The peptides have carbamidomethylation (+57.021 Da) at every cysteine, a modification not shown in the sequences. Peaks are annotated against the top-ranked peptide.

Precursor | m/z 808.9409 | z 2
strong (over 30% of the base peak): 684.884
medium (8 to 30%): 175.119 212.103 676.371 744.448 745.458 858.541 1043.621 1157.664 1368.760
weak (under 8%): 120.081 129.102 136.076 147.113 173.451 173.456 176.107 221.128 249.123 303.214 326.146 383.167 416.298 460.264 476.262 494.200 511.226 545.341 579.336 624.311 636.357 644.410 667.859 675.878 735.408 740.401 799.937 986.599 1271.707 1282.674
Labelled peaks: {"120.081": "immonium F", "175.119": "y1+", "212.103": "internal-PN", "221.128": "a2+", "249.123": "b2+", "303.214": "y2+", "326.146": "internal-PNN", "383.167": "internal-PNNG", "416.298": "y3+", "511.226": "internal-PNNGQ", "545.341": "y4+", "579.336": "y10++", "624.311": "internal-PNNGQI", "636.357": "y11++", "644.410": "y5+", "675.878": "y12-H2O++", "676.371": "y12-NH3++", "684.884": "y12++", "735.408": "y13++", "745.458": "y6+", "799.937": "prec-H2O++", "858.541": "y7+", "986.599": "y8+", "1043.621": "y9+", "1157.664": "y10+", "1271.707": "y11+", "1368.760": "y12+"}
Best hit: FTPNNGQITVEIKR
How sure: near certain, 99%
Chemical formula: C71H117N21O22
Theoretical neutral mass: 1615.8682 Da
Mass error: -0.6 ppm
Order not fixed by the main ion series: none

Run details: The study covers Sulfurospirillum multivorans and Sulfurospirillum cavolei NBRC 109482. Sample conditions: material: cells; extract: crude extract, short SDS gel cleanup. Protein cleavage by trypsin. Setup: Orbitrap Fusion, HCD.